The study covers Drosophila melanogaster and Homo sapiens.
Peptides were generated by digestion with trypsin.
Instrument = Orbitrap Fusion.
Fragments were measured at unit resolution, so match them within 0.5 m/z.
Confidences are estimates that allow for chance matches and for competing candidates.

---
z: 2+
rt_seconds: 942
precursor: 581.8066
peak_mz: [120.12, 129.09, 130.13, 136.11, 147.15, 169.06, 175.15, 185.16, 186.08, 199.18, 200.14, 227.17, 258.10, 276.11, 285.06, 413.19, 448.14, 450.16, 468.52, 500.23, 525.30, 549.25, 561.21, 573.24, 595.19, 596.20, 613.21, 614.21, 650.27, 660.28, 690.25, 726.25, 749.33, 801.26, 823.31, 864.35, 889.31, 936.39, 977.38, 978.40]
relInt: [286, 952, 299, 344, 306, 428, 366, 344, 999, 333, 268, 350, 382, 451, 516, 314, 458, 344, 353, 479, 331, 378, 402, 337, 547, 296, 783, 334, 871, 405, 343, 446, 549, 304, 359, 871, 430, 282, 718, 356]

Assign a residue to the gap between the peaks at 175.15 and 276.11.
Observed difference: 100.96. Matching residue: threonine (T). Residue mass: 101.05.

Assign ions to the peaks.
175.15: y1+ +R
276.11: y2+ +T
450.16: y4+ +SS
549.25: y5+ +V
650.27: y6+ +T
749.33: y7+ +V
864.35: y8+ +D
977.38: y9+ +L
186.08: b2+ +GQ
978.40: y9+ iso1

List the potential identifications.
1. GQLDVTVSSTR, confident, 99%

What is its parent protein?
Double-strand break repair protein (mre11, Q9XYZ4, Drosophila melanogaster), residues 582 to 592.

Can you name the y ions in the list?
y1, y2, y4, y5, y6, y7, y8 and y9.

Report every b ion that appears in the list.
b2.

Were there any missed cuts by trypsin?
None.